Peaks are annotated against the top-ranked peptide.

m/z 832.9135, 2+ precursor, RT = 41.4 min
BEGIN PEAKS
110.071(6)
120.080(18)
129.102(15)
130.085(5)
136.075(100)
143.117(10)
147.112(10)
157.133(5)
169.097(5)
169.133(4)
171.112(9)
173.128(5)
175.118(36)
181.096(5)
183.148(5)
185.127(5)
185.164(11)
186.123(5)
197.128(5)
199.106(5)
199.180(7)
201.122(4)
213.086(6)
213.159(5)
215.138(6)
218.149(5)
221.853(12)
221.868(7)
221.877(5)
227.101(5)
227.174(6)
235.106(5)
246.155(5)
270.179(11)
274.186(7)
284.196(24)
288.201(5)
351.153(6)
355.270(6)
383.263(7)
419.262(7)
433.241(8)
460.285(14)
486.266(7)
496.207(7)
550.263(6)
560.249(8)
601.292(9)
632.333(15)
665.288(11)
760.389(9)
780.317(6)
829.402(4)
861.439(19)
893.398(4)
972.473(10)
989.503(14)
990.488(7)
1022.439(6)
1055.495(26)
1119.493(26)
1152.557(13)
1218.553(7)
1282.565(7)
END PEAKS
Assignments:
175.12 y1
274.19 y2
550.26 y4
665.29 y5
780.32 y6
893.40 y7
1022.44 y8
1119.49 y9
560.25 y9++
1282.57 y10
171.11 b2
284.20 b3
383.26 b4
486.27 y4-CH4SO
601.29 y5-CH4SO
829.40 y7-CH4SO
1055.50 y9-CH4SO
1218.55 y10-CH4SO
143.12 a2
355.27 a4
185.16 internal IV-CO
199.11 internal PE-CO
213.16 internal IV
227.10 internal PE
270.18 internal GIV
433.24 internal GIVY
136.08 Y immonium
Match: LGIVYPELN[+0.9840]DM[+15.9949]Q[+0.9840]VR
How sure: 0.99
Runners-up: -
Monoisotopic mass: 1663.8127 Da
Error: -0.2 ppm
Matched intensity: 56%
Backbone bonds with an ion: 11 of 13
Residues the ladder does not order: L1-G2, M11-Q12

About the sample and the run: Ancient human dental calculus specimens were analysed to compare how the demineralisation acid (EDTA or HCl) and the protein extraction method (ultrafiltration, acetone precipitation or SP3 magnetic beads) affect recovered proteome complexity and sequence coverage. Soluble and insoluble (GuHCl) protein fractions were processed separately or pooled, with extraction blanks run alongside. Experimental condition: organism: Homo sapiens; material: ancient dental calculus; protein fraction: insoluble (GuHCl). Digestion protease: trypsin.